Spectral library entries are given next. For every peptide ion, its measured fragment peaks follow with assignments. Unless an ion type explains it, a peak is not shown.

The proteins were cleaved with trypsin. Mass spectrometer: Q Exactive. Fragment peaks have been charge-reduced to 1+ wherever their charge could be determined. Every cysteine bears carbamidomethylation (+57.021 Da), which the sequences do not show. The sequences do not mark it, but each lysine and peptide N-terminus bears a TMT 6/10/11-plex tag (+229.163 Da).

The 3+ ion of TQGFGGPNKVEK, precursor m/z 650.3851
<120.081, 47> [imm(F)]
<230.170, 1000> [whole tag]
<303.223, 69> [a1]
<331.218, 151> [b1]
<376.276, 425> [y1]
<459.276, 51> [b2]
<516.299, 83> [b3]
<604.388, 67> [y3]
<635.372, 63> [a4]
<663.366, 49> [b4]
<720.388, 55> [b5]
<777.410, 69> [b6]
<988.505, 34> [b8]
<1172.741, 65> [y6]
<1229.763, 64> [y7]
<1286.784, 81> [y8]
<1317.771, 76> [a9]
<1345.764, 75> [b9]
<1433.853, 37> [y9]
<1490.874, 49> [y10]
<1573.875, 134> [b11]
<1601.911, 48> [y11-NH3]
Probability correct: 0.99